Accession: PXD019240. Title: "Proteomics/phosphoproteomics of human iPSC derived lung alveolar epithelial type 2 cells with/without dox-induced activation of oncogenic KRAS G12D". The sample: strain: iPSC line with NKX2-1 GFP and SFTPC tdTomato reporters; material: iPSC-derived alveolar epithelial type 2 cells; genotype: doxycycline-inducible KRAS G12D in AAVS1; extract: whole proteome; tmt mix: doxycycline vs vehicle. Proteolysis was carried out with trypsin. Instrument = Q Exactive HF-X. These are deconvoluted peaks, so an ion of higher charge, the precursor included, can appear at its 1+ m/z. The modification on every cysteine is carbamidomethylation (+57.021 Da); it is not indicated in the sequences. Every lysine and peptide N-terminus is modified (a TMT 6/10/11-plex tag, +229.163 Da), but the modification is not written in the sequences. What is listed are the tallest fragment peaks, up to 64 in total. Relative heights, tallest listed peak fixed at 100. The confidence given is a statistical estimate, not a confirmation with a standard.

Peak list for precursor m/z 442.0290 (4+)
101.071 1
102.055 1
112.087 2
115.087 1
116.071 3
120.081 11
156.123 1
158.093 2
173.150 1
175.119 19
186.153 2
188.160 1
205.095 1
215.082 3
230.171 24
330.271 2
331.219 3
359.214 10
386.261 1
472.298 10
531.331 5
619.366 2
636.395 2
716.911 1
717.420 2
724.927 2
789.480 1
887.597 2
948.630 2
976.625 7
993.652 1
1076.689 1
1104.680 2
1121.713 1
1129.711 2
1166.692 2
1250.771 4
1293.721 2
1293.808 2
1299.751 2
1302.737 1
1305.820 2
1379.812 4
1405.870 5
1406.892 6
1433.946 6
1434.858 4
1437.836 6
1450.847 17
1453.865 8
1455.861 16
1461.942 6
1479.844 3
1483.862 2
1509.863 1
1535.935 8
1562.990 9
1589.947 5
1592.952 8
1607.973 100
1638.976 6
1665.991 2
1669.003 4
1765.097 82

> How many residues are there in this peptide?
The peptide is 8 residues long.

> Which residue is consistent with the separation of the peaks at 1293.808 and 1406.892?
gap=113.084; residue=leucine or isoleucine (L/I); residue mass=113.084

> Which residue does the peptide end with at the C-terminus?
R (arginine).

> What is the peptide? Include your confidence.
EIFKQKER
Estimated probability: 99%

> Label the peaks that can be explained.
- y1 +R, 175.119
- y4 +QKE, 789.480
- y6 +FK, 1293.808
- y7 +I, 1406.892
- b1 +E, 359.214
- b2 +I, 472.298
- b3 +F, 619.366
- b4 +K, 976.625
- b5 +Q, 1104.680
- b6 +K, 1461.942
- y1-NH3, 158.093
- y5-NH3, 1129.711
- a4, 948.630
- a5, 1076.689
- a6, 1433.946
- parent, 1765.097
- imm(Q), 101.071
- imm(E), 102.055
- imm(R-NH3), 112.087
- imm(F), 120.081
- tag ion, 230.171

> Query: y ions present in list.
y1, y4, y6 and y7.

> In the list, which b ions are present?
b1, b2, b3, b4, b5 and b6.

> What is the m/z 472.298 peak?
It is b2 at m/z 472.298: the first 2 residues (EI), charge 1+.

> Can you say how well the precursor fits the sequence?
Theoretical m/z = 442.0289, thus error = +0.1 ppm.